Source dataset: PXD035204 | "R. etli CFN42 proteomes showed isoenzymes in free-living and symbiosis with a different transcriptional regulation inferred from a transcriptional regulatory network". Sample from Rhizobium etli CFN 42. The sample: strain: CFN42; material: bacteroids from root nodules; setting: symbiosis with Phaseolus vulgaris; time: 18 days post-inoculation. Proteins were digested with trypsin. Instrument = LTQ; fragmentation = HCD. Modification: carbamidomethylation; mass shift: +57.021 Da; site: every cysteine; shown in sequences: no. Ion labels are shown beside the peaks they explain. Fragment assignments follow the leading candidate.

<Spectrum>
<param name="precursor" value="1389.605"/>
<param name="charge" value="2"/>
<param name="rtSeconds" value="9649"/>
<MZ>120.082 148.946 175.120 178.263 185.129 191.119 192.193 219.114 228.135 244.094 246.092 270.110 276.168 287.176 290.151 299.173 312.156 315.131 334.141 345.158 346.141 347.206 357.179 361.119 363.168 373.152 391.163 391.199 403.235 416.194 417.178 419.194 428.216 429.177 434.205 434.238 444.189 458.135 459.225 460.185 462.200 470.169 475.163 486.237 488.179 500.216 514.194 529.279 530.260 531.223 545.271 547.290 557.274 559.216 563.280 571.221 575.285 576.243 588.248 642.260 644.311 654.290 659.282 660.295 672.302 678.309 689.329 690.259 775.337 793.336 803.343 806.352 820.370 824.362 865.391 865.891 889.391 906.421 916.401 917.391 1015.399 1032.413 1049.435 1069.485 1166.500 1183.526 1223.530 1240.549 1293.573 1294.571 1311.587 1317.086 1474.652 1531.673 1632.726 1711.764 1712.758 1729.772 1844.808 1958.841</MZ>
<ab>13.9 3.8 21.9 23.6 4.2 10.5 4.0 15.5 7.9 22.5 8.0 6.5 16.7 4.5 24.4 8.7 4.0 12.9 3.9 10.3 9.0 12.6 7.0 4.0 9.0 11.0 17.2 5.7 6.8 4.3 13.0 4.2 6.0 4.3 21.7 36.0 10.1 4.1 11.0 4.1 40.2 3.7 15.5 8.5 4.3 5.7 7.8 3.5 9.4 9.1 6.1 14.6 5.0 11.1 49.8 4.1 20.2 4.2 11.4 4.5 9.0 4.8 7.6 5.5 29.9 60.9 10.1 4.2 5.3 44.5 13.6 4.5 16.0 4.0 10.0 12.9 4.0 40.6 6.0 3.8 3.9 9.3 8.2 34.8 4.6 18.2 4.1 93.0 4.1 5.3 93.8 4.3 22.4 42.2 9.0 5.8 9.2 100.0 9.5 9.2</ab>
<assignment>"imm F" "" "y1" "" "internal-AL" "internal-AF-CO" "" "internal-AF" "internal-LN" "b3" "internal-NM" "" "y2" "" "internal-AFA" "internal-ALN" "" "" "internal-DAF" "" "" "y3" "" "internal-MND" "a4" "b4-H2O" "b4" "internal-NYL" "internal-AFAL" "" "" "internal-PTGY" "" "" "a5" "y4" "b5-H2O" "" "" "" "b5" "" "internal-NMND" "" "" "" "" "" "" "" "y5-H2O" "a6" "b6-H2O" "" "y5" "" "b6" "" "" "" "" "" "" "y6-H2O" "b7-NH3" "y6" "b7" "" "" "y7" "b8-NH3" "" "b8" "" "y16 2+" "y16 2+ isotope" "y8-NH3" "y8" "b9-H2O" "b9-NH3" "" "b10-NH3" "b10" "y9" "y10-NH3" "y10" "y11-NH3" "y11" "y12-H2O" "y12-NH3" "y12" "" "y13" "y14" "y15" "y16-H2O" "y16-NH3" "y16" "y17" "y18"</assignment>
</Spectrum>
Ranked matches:
1. GDAFALNMNDPTGYAGNYLDDESATR: 99%
Formula: C117H172N32O45S; Bonds covered: 23 of 25; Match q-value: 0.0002; Protein match: LPS-assembly protein LptD (lptD, Q2KA81); Observed mass: 2777.195 Da; Order not fixed by the main ion series: G1-A3